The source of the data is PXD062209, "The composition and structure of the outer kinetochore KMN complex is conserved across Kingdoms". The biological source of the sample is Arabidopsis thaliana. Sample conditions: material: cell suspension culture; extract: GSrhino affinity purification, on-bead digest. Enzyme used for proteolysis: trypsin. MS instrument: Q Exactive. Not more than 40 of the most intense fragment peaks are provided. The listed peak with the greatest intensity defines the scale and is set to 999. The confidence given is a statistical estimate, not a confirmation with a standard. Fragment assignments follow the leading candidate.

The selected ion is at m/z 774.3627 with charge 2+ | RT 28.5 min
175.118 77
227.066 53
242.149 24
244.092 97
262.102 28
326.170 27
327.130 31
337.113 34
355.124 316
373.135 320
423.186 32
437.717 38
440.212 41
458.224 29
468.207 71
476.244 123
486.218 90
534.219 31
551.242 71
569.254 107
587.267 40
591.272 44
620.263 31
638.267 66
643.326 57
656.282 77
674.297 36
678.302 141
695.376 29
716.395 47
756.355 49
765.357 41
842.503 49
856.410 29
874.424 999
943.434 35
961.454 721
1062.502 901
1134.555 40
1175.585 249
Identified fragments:
* 175.12 = y1 +R
* 476.24 = y4 +SVD
* 591.27 = y5 +D
* 678.30 = y6 +S
* 874.42 = y8 +PV
* 437.72 = y8^2
* 961.45 = y9 +S
* 1062.50 = y10 +T
* 1175.59 = y11 +L
* 373.14 = b3 +EDQ
* 486.22 = b4 +L
* 587.27 = b5 +T
* 674.30 = b6 +S
* 856.41 = y8-18
* 643.33 = y12-18^2
* 227.07 = b2-18
* 355.12 = b3-18
* 468.21 = b4-18
* 569.25 = b5-18
* 656.28 = b6-18
* 458.22 = a4
* 765.36 = precursor-18^2
* 242.15 = QL internal
* 244.09 = DQ internal
First choice: EDQLTSPVSDSVDR
Reliability: 99%
Calculated monoisotopic mass: 1546.7111 Da | Cleavages seen: 8 of 13 | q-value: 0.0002 | Neutral mass: 1546.711 Da | Residues whose order the peaks leave open: E1-Q3, P7-V8, S11-D13